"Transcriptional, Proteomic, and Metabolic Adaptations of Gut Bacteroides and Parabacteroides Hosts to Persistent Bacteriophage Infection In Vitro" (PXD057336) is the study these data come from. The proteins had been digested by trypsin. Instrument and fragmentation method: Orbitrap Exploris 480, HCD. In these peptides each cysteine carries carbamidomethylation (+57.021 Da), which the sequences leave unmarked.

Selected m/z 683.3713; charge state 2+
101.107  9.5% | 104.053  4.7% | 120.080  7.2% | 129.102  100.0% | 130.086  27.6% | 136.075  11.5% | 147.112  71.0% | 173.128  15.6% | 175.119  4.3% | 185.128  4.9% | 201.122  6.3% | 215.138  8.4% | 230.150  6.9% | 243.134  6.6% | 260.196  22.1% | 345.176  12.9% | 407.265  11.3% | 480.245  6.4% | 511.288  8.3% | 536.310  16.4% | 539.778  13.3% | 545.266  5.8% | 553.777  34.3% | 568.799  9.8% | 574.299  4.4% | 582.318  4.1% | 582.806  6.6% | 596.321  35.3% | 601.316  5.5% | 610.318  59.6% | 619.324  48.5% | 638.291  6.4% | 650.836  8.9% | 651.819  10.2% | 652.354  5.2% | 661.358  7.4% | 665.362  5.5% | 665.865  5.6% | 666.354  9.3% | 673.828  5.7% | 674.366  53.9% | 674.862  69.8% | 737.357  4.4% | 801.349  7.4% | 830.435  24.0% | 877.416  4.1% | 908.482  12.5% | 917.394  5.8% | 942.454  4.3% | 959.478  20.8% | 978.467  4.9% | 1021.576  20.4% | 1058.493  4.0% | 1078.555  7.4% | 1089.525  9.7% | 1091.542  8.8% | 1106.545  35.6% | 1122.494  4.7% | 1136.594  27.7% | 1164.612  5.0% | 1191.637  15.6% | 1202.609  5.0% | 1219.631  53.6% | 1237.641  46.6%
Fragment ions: 147.112: y1, 260.196: y2, 407.265: y3, 536.310: y4, 908.482: y7, 511.288: y8 2+, 1136.594: y9, 568.799: y9 2+, 1237.641: y10, 619.324: y10 2+, 230.150: b2, 345.176: b3, 830.435: b7, 959.478: b8, 480.245: b8 2+, 1106.545: b9, 553.777: b9 2+, 1219.631: b10, 610.318: b10 2+, 129.102: y1-H2O, 130.086: y1-NH3, 942.454: b8-NH3, 1089.525: b9-NH3, 545.266: b9-NH3 2+, 1202.609: b10-NH3, 601.316: b10-H2O 2+, 101.107: a1, 1078.555: a9, 1191.637: a10, 674.366: precursor-H2O 2+, 674.862: precursor-NH3 2+, 215.138: internal-LT, 120.080: Imm-F
Call: KTDLTRDEFLK
Confidence: near certain
Error: -1.4 ppm
Intensity explained: 77%
Bond coverage: 8 of 10
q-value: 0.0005
Measured neutral mass: 1364.728 Da